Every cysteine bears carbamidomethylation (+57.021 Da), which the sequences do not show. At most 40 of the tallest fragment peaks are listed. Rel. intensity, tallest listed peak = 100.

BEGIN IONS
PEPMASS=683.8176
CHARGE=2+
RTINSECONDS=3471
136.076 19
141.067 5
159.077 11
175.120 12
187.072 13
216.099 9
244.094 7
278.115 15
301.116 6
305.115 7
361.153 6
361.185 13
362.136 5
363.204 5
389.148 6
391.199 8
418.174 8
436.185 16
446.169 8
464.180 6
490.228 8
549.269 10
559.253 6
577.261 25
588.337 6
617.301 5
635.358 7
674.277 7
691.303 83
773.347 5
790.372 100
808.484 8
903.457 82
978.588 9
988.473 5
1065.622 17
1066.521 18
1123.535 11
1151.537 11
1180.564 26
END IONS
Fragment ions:
ion	m/z
y(1)	175.120
y(3)	361.185
y(4)	490.228
y(6)	691.303
y(8)	903.457
y(9)	1066.521
y(10)	1123.535
y(11)	1180.564
b(2)	187.072
b(3)	244.094
b(4)	301.116
b(5)	464.180
b(6)	577.261
b(8)	790.372
y(6)-NH3	674.277
b(5)-H2O	446.169
b(6)-H2O	559.253
b(8)-NH3	773.347
a(2)	159.077
a(3)	216.099
a(5)	436.185
a(6)	549.269
internal GGY	278.115
internal GGYL	391.199
Imm-Y	136.076
First choice: GEGGYLVNSEGER, probability 99%
Modifications: none
Calculated monoisotopic mass: 1365.6161 Da
Precursor error: +3.3 ppm
Backbone bonds with an ion: 10 of 12
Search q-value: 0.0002
Observed mass: 1365.621 Da

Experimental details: Organism of origin: Rhizobium etli CFN 42. Sample conditions: strain: CFN42; material: bacteroids from root nodules; setting: symbiosis with Phaseolus vulgaris; time: 18 days post-inoculation. Digestion enzyme: trypsin. Acquisition details: instrument LTQ, fragmentation HCD.